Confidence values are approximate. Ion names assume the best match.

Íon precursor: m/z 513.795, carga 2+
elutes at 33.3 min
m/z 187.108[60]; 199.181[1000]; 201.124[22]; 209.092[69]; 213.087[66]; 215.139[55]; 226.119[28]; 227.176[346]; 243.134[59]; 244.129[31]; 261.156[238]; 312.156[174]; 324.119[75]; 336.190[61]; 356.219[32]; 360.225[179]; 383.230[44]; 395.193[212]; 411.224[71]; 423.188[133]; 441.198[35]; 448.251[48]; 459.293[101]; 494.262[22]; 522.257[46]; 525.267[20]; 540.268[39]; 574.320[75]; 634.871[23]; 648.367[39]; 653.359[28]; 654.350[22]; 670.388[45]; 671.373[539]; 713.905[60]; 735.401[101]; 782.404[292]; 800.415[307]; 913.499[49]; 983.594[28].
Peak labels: a2 = 199.18; internal PD = 213.09; internal IE-CO = 215.14; b2 = 227.18; internal IE = 243.13; y2-NH3 = 244.13; y2 = 261.16; internal PDV = 312.16; y6^2+ = 336.19; b3 = 356.22; y3 = 360.23; internal PDVV = 411.22; internal EPDV = 441.20; y8-H2O^2+ = 448.25; y4 = 459.29; internal PDVVN = 525.27; y5 = 574.32; y6-H2O = 653.36; y6-NH3 = 654.35; y6 = 671.37; y7-H2O = 782.40; y7 = 800.42; y8 = 913.50
Rank 1: LIEPDVVNK, 99%
PTMs: none
Theoretical neutral mass: 1025.5757 Da
Protein match: Uncharacterized protein (CT1900, Q8KB89)
Organism: Chlorobaculum tepidum
Measured neutral mass: 1025.575 Da
Order not shown by the fragments: N8-K9

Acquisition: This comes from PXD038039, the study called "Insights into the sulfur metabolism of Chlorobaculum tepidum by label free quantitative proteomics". Sample organism: Chlorobaculum tepidum TLS. Lysis in S-TRAP buffer, TCEP/IAA, S-TRAP digestion, C18 desalting; nanoLC (C18, 45 min gradient for globules, 180 min for cells) on Orbitrap Fusion Lumos, DDA, HCD. Peptides were generated by digestion with trypsin. MS2 fragmentation method: HCD.